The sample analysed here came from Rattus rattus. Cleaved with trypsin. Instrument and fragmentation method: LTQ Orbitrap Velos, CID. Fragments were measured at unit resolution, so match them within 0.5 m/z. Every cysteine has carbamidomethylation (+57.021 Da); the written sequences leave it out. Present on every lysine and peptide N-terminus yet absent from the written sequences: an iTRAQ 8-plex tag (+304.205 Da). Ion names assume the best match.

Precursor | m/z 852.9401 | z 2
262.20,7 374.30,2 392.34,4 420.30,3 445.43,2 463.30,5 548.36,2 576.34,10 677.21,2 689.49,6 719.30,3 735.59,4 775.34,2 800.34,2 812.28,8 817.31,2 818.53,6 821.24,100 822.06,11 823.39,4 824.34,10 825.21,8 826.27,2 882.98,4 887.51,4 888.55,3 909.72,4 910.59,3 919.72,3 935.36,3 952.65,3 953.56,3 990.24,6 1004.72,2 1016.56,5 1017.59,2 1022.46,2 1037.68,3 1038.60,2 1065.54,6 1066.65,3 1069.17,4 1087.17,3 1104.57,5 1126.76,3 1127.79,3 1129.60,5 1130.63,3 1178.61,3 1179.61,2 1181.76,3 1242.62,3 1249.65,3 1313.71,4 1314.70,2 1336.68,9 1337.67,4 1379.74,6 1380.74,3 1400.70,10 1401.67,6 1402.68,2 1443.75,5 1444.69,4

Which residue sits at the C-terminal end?
R (arginine).

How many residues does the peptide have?
A total of 12 residues.

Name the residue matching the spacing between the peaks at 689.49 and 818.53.
The spacing comes out at 129.04. That corresponds to glutamate (E), residue mass 129.04.

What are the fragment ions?
262.20 y2+, 392.34 b1+, 445.43 b2-H2O+, 463.30 b2+, 548.36 a3+, 576.34 b3+, 689.49 b4+, 818.53 b5+, 887.51 y7+, 888.55 y7+ iso1, 919.72 b6+, 1016.56 y8+, 1017.59 y8+ iso1, 1129.60 y9+, 1130.63 y9+ iso1, 1181.76 b8+, 1242.62 y10+, 1313.71 y11+, 1314.70 y11+ iso1, 1443.75 b10+, 1444.69 b10+ iso1

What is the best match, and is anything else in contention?
SAIIETYVM[Oxidation]DSR
Match probability: 99%
Could also be: none